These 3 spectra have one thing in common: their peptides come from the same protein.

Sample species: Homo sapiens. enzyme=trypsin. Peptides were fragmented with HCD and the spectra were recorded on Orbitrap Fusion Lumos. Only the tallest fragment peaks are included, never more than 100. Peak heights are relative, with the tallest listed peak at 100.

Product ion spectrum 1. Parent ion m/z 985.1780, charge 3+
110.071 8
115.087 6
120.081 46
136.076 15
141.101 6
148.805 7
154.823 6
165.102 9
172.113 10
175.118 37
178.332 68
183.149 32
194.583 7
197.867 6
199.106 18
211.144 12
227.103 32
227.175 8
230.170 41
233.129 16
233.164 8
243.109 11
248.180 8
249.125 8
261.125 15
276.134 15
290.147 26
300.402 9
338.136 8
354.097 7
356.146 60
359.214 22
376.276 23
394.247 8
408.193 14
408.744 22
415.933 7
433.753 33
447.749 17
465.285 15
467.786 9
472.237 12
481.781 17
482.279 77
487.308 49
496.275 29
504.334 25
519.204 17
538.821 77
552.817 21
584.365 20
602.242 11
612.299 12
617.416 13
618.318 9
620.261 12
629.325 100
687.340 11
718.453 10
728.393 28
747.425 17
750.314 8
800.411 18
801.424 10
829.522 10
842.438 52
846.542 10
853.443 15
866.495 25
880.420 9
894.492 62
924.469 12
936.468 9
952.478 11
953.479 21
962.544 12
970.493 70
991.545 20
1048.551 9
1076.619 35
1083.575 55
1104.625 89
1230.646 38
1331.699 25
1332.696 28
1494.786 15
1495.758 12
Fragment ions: imm(F) (120.081) | imm(Y) (136.076) | y1 (175.118) | internal-PI-CO (183.149) | internal-PE-CO (199.106) | internal-PI (211.144) | internal-PE (227.103) | cleaved tag (230.170) | internal-PY-CO (233.129) | internal-QN (243.109) | internal-TF (249.125) | internal-PY (261.125) | y2 (290.147) | internal-PEE-H2O (338.136) | internal-PEE (356.146) | internal-PYF (408.193) | b5^2 (447.749) | b2 (487.308) | b6^2 (496.275) | b7^2 (552.817) | b3 (584.365) | y5-NH3 (612.299) | internal-PEEYT (620.261) | y5 (629.325) | y6 (728.393) | b4 (747.425) | y7 (842.438) | b12-H2O^2 (853.443) | a5 (866.495) | b5 (894.492) | y8-H2O (952.478) | y8-NH3 (953.479) | y8 (970.493) | b6 (991.545) | y9 (1083.575) | b7 (1104.625) | y10 (1230.646) | y11 (1331.699) | b20^2 (1332.696)
Rank 1: EK(tmt)PYFPIPEEYTFIQNVPLEDR
Confidence: 95%

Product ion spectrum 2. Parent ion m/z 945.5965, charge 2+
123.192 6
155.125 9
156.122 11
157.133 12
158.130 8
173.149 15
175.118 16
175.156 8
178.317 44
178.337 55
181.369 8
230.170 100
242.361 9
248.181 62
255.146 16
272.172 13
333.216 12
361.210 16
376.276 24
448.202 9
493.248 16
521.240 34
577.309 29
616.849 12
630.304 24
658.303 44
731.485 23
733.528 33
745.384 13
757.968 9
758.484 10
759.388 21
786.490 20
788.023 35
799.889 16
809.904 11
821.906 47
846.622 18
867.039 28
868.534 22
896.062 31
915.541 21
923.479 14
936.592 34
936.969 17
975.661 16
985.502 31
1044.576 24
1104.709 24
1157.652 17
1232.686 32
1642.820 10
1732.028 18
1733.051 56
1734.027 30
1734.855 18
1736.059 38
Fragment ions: cleaved tag (230.170) | y1 (376.276) | y6^2 (731.485) | y2 (733.528) | b9^2 (757.968) | b5 (786.490) | y7^2 (788.023) | y3 (846.622) | y9^2 (896.062) | b6 (915.541) | precursor-H2O^2 (936.592) | y4 (975.661) | b7 (1044.576) | y5 (1104.709) | b8 (1157.652)
Rank 1: VSELK(tmt)EELK(tmt)K(tmt)
Confidence: 99%

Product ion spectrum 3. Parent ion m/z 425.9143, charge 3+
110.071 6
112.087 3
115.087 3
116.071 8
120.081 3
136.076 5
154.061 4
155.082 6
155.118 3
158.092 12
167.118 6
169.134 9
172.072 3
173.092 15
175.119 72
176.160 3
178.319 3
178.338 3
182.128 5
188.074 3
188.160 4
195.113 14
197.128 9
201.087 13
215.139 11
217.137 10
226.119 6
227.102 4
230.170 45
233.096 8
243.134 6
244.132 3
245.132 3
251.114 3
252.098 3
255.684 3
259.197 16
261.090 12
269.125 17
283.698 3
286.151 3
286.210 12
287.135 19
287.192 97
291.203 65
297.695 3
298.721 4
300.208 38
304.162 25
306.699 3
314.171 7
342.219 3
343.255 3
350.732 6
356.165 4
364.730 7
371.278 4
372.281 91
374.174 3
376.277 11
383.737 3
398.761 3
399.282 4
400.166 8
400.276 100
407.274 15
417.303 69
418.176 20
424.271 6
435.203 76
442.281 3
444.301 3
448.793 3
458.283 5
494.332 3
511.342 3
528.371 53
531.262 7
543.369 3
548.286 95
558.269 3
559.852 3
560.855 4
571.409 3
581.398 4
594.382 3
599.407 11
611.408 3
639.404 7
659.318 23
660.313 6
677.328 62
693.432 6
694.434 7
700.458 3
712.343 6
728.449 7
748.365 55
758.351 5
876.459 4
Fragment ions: imm(R-NH3) (112.087) | y1-NH3 (158.092) | internal-AE-CO (173.092) | y1 (175.119) | internal-AE (201.087) | internal-EL-CO (215.139) | internal-LM-CO (217.137) | cleaved tag (230.170) | internal-ME-CO (233.096) | internal-EL (243.134) | internal-LM (245.132) | b3-H2O^2 (255.684) | internal-ME (261.090) | y2-H2O (286.151) | y2-NH3 (287.135) | b4-H2O^2 (291.203) | b4^2 (300.208) | y2 (304.162) | internal-AEL (314.171) | internal-ELM-H2O (356.165) | b5^2 (364.730) | internal-ELM (374.174) | y3-NH3 (418.176) | y3 (435.203) | b3-NH3 (511.342) | b3 (528.371) | y4-NH3 (531.262) | y4 (548.286) | a4 (571.409) | b4-H2O (581.398) | b4 (599.407) | y5-H2O (659.318) | y5 (677.328) | a5 (700.458) | b5 (728.449) | y6 (748.365)
Rank 1: GLK(tmt)AELMER
Confidence: 99%

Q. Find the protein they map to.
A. Heterogeneous nuclear ribonucleoprotein U (HNRNPU, Q00839).

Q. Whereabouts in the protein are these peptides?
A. VSELKEELKK (13-22), GLKAELMER (29-37), EKPYFPIPEEYTFIQNVPLEDR (463-484).

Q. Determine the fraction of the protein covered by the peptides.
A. 41 out of 825 residues (5%).